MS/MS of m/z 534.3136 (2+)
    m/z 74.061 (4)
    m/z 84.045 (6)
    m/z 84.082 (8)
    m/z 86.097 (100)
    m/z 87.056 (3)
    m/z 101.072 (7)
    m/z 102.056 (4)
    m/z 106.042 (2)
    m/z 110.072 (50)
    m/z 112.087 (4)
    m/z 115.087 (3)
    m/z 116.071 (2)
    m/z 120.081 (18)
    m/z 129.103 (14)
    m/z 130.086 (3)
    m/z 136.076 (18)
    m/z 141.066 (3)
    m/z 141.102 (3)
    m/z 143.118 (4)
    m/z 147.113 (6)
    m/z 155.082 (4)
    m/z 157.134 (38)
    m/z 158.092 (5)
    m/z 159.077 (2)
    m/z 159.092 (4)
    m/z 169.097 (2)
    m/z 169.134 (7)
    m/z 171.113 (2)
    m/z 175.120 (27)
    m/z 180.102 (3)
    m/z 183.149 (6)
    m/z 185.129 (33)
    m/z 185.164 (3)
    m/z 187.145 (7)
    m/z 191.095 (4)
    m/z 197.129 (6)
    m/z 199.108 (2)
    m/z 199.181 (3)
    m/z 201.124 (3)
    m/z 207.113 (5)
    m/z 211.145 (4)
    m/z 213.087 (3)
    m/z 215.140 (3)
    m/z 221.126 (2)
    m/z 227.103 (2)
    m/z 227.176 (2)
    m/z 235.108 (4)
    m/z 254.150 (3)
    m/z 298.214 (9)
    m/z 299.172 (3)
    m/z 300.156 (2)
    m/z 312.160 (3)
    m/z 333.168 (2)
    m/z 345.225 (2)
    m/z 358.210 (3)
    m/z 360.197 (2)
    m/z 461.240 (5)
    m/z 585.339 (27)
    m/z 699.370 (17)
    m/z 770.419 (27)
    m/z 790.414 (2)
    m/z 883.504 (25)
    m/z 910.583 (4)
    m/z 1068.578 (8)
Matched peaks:
ion	m/z
y1+	175.12
y5+	585.34
y7+	770.42
y8+	883.50
b2+	185.13
b3+	298.21
y1-NH3+	158.09
a2+	157.13
internal-PL-CO	183.15
internal-IL-CO	199.18
internal-PL	211.15
internal-IL	227.18
internal-LAN	299.17
immonium E-H2O	84.05
immonium L/I	86.10
immonium N	87.06
immonium E	102.06
immonium R-NH3	112.09
First choice: AILANPLAER 98%
PTMs: none
Chemical formula: C47H82N14O14
Precursor mass error: -0.8 ppm
Matched intensity: 55%
Cleavages seen: 4 of 9
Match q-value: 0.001
Protein match: asparagine synthase (glutamine-hydrolyzing) (asnO5, A0ABY3ZD70)
Observed mass: 1066.613 Da
Stretches of unproven order: A1-I2, A4-N5, P6-E9

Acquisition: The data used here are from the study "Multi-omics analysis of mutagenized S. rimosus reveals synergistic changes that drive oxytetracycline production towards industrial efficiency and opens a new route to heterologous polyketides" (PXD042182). Derived from Streptomyces rimosus subsp. rimosus. The sample: material: cells. The protein sample was treated with trypsin for digestion. Instrument of acquisition: Q Exactive HF. Charge deconvolution was applied to those fragments whose charge was readable.